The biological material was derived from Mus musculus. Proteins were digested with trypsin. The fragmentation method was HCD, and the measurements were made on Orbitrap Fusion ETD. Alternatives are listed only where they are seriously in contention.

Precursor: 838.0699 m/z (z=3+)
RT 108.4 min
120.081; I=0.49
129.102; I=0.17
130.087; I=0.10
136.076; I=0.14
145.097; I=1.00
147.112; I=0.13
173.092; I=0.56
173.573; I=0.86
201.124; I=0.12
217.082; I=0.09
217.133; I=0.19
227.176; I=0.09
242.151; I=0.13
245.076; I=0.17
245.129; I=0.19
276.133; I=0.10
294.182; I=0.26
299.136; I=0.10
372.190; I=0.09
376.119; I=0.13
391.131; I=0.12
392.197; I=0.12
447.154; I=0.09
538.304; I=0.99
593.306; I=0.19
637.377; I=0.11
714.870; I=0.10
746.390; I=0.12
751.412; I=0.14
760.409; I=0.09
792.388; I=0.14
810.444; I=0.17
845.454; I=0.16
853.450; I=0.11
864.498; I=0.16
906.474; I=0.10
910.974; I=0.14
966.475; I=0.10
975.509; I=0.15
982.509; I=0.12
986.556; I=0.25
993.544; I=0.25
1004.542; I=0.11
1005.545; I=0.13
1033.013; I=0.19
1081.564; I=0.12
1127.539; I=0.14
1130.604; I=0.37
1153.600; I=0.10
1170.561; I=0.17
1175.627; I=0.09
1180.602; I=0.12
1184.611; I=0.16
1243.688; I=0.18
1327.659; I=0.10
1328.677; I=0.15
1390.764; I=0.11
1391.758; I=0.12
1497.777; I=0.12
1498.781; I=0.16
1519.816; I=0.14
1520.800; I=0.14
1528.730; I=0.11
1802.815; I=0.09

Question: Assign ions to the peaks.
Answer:
ion	m/z
immonium F	120.081
y1-18	129.102
y1-17	130.087
a2	145.097
y1	147.112
b2	173.092
internal DE-28	217.082
internal PF-28	217.133
internal DE	245.076
internal PF	245.129
y2	294.182
b4-18	299.136
internal MDE	376.119
internal SGMD	391.131
internal PFF	392.197
internal DEMA	447.154
y4	538.304
y5	637.377
y6	751.412
y12^2+	760.409
y14^2+	845.454
y7	864.498
y15^2+	910.974
y16-18^2+	966.475
y16^2+	975.509
y8	993.544
y17^2+	1033.013
y9	1130.604
y20^2+	1170.561
y10	1243.688
y11	1390.764
y11 isotope	1391.758
y12	1519.816

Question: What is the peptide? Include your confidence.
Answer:
* TASGMDEMAVEFLHELNVPFFK [99%]

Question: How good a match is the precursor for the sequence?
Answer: The calculated m/z equals 838.0677; accordingly, the error equals +2.6 ppm.